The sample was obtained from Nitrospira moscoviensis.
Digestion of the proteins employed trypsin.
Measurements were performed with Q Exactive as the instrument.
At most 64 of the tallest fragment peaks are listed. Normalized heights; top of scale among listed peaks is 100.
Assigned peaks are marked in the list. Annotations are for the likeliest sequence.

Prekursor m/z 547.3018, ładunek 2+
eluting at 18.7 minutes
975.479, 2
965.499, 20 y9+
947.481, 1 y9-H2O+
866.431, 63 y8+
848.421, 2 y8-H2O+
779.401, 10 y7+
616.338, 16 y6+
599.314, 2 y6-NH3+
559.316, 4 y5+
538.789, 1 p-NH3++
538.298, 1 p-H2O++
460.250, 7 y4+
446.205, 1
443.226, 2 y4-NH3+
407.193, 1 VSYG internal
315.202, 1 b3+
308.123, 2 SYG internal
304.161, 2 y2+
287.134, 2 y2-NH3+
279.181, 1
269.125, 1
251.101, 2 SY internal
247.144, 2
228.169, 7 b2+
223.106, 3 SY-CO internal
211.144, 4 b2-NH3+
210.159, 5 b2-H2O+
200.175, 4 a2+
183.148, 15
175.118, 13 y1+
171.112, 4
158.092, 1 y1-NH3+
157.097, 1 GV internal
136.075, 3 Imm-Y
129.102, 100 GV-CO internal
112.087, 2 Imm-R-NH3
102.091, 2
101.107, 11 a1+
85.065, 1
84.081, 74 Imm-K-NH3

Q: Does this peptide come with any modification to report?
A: Modifications to report: none.

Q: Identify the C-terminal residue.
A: Arginine (R).

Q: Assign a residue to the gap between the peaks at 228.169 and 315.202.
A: A residue mass of 87.032, that of serine (S), matches the observed gap of 87.033.

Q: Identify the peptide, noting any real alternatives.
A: KVSYGVGVER (0.99)

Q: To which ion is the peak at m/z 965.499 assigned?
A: Assignment for m/z 965.499: y9+, i.e. the last 9 residues (VSYGVGVER), charge 1+.